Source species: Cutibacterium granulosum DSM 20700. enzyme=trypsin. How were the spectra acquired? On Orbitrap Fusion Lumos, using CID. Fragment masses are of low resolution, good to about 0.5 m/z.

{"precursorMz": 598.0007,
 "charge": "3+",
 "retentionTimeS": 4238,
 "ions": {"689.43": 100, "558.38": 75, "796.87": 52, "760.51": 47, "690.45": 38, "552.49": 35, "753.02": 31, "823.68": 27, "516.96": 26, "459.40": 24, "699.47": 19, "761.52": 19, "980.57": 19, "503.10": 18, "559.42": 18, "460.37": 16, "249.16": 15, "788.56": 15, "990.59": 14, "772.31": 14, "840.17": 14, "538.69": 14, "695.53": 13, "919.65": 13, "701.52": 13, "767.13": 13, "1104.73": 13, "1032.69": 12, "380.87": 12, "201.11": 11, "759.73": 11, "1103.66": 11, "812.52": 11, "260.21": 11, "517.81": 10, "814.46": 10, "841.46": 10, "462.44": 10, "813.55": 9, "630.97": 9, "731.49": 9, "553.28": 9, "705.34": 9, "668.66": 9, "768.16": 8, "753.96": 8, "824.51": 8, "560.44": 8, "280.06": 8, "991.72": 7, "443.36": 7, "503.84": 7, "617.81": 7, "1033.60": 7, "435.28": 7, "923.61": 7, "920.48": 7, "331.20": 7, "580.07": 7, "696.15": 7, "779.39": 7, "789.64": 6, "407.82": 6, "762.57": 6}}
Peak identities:
ion	m/z
b2	201.11
y2	260.21
y3	331.20
y7++	380.87
b8++	435.28
y4	459.40
y8++	462.44
b9++	516.96
b10++	552.49
y5	558.38
y5 isotope	559.42
b11++	617.81
y6	689.43
y6 isotope	690.45
b6	699.47
b13++	731.49
y7	760.51
y7 isotope	761.52
b14++	767.13
y14++	796.87
b7	812.52
b15-H2O++	814.46
b15++	823.68
y15++	840.17
y8	923.61
y9	980.57
b9	1032.69
b9 isotope	1033.60
b10	1103.66
Candidates, best first:
  ISFTHILGYAMVQALK	almost certain, 99%
PTMs: none; Calculated monoisotopic mass: 1790.9753 Da; Precursor mass error: +2.8 ppm; Matched intensity: 64%; Bonds covered: 12 of 15; From protein: Alpha-ketoglutarate decarboxylase (kgd, U1F1W3); Residues: 193-208; Taxon: Cutibacterium granulosum; Neutral mass: 1790.980 Da; Order taken from the database: F3-I6